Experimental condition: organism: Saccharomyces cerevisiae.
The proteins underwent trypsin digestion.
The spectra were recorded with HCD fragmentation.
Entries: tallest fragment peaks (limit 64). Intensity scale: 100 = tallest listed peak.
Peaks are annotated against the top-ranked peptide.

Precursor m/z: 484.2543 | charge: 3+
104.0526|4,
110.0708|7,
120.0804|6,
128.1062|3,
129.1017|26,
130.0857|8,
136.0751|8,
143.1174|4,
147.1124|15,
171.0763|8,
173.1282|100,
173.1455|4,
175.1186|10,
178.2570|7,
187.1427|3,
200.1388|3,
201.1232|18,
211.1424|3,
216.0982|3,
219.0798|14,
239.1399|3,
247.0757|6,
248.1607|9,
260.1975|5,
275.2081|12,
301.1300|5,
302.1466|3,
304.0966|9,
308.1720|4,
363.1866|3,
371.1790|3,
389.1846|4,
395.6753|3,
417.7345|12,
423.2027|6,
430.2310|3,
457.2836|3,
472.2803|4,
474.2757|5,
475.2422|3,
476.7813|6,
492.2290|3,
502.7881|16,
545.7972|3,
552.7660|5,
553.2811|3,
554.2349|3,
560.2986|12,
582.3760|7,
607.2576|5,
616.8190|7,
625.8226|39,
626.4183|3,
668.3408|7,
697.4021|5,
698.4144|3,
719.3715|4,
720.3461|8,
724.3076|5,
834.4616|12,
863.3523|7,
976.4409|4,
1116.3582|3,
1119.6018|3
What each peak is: [(147.1124, "y1+"), (275.2081, "y2+"), (582.3760, "y5+"), (697.4021, "y6+"), (834.4616, "y7+"), (417.7345, "y7++"), (474.2757, "y8++"), (502.7881, "y9++"), (1119.6018, "y10+"), (560.2986, "y10++"), (625.8226, "y11++"), (201.1232, "b2+"), (129.1017, "y1-H2O+"), (130.0857, "y1-NH3+"), (616.8190, "y11-H2O++"), (173.1282, "a2+"), (219.0798, "internal MD-CO"), (247.0757, "internal MD"), (304.0966, "internal MDG"), (308.1720, "internal GIH"), (423.2027, "internal DGIH"), (104.0526, "imm(M)"), (110.0708, "imm(H)")]
Peptide candidates:
1. SIMDGIHDGHIKK (99%)
Mods: none | Elemental formula: C62H103N19O19S | Bond coverage: 9 of 12 | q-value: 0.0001 | Order not fixed by the main ion series: S1-I2, G9-I11